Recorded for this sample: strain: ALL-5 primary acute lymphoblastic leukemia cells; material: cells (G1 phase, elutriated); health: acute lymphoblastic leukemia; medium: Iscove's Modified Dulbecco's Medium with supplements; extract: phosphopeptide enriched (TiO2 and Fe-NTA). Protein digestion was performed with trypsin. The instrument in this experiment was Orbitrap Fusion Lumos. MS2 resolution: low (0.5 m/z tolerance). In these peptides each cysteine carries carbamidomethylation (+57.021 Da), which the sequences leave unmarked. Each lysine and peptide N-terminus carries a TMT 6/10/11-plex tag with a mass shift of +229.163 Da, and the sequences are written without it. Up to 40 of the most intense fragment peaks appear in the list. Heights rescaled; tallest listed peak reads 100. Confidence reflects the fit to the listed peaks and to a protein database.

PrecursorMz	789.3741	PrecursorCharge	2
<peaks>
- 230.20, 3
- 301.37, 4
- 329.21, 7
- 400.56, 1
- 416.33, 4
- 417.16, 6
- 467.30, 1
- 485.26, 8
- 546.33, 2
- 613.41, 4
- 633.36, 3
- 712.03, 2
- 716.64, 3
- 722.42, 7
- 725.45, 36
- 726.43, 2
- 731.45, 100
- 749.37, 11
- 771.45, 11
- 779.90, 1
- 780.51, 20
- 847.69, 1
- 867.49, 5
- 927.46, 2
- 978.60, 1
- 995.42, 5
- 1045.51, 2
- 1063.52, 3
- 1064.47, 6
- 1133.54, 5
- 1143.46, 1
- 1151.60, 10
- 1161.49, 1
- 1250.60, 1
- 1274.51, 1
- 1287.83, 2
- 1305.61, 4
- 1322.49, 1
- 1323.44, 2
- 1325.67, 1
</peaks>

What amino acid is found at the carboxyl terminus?
Arginine, symbol R.

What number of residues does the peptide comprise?
It contains 11 residues.

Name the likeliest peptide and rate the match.
VSS[Phospho]QSFSEIER - 98%

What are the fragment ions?
a1	301.37
b1	329.21
b2	416.33
y3	417.16
b3-H3PO4	485.26
y4	546.33
b4-H3PO4	613.41
y5	633.36
y7	867.49
b6-H2O	927.46
y8	995.42
b8-H3PO4	1063.52
y9-H3PO4	1064.47
a8	1133.54
y10-H3PO4	1151.60
b8	1161.49
b10-H3PO4	1305.61

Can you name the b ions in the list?
b1, b2 and b8.

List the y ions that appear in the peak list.
y3, y4, y5, y7 and y8.

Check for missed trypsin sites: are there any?
No site was missed.

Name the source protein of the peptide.
ADP-ribosylation factor GTPase-activating protein 2 (ARFGAP2, Q8N6H7), residues 236 to 246.